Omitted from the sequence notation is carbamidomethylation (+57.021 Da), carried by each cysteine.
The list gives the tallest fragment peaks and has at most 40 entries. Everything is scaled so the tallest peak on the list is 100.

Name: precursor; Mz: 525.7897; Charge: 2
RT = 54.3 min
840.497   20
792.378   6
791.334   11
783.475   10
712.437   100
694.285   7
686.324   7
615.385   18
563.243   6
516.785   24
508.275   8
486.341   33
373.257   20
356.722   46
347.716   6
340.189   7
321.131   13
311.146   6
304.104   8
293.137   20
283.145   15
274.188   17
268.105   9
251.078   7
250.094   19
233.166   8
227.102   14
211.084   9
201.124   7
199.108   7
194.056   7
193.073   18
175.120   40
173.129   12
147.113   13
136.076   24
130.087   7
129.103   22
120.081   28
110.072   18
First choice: GH(+15.99)GAPELVVR (likely, 75%)
Neutral mass: 1049.565 Da
Interpreted peaks: immonium H (110.072) | y1 (175.120) | b2-H2O (193.073) | PE-CO internal (199.108) | b2 (211.084) | PE internal (227.102) | b3-H2O (250.094) | b3 (268.105) | y2 (274.188) | b4-H2O (321.131) | PEL internal (340.189) | y6-H2O(2+) (347.716) | y6(2+) (356.722) | y3 (373.257) | y4 (486.341) | prec-H2O(2+) (516.785) | y5 (615.385) | y6 (712.437) | y7 (783.475) | y8 (840.497)

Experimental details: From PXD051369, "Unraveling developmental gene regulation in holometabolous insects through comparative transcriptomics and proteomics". Sample organism: Bombyx mori. Sample details: material: whole animal; time: pupa, day 3 post-pupation; stage: pupa. Proteins were subjected to digestion with trypsin. Instrument and fragmentation method: Orbitrap Exploris 480, HCD.